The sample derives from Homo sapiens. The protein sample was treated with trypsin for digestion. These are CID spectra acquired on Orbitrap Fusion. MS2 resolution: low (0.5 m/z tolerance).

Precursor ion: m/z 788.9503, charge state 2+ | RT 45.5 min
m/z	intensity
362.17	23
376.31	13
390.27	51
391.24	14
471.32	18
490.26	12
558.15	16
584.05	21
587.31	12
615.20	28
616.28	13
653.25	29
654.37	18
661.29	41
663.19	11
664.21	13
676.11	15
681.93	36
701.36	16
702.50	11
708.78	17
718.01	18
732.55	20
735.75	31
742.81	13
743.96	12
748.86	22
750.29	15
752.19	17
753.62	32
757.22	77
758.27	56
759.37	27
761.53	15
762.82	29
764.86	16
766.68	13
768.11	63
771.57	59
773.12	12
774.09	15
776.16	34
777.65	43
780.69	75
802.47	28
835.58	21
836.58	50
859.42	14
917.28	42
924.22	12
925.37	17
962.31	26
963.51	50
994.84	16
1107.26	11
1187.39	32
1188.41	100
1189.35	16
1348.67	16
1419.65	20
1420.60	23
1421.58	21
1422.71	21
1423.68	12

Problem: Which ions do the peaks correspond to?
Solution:
- y1 +K[TMT6plex], 376.31
- y2 +N, 490.26
- y3 +Y, 653.25
- y4 +V, 752.19
- y6 +PL, 962.31
- y8 +PQ, 1187.39
- b1 +[TMT6plex]-C[Carbamidomethyl], 390.27
- b3 +PQ, 615.20
- b6 +PLV, 924.22
- a1, 362.17
- a3, 587.31
- prec-NH3^2, 780.69
- b1 iso1, 391.24
- b3 iso1, 616.28

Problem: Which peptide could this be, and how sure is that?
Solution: [TMT6plex]-C[Carbamidomethyl]PQPLVYNK[TMT6plex] [98%]

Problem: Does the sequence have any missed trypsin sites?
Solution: There are none.